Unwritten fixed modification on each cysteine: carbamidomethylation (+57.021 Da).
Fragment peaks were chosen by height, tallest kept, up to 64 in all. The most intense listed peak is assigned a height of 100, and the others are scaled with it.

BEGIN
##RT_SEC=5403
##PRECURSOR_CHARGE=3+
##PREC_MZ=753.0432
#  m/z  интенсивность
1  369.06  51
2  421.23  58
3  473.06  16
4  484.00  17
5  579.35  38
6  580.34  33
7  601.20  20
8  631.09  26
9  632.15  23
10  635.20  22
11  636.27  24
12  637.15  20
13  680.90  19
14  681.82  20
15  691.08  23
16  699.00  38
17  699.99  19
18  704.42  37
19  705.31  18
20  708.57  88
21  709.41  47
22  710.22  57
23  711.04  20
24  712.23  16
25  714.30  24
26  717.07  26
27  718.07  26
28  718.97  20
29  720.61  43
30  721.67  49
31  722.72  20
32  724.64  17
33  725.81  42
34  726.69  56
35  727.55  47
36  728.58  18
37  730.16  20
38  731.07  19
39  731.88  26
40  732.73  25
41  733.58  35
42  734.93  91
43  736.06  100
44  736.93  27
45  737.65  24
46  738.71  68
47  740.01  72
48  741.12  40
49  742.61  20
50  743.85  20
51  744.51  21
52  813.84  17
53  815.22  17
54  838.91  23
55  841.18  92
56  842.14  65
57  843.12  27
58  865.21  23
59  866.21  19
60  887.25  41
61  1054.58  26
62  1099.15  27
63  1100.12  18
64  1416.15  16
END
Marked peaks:
369.06 → y(3)+
484.00 → y(4)+
631.09 → y(5)+
841.18 → y(7)+
421.23 → y(7)++
636.27 → y(11)++
710.22 → y(12)++
1099.15 → b(10)+
635.20 → b(12)++
708.57 → b(13)++
813.84 → b(15)++
887.25 → b(16)++
1100.12 → b(10)+ M+1
Peptide: ESPGGPWQFIGLM(+15.99)PLFDPPR (high, 90%)
PTMs: oxidation on M13; Elemental formula: C106H153N25O28S; Calculated mass: 2256.1038 Da; Explained intensity: 25%; Bond coverage: 8 of 19; Residues whose order the peaks leave open: E1-Q8, G11-L12, P14-L15, P18-R20

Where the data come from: The proteins were cleaved with trypsin. The technique used to fragment the peptides was CID. Fragments were measured at unit resolution, so match them within 0.5 m/z.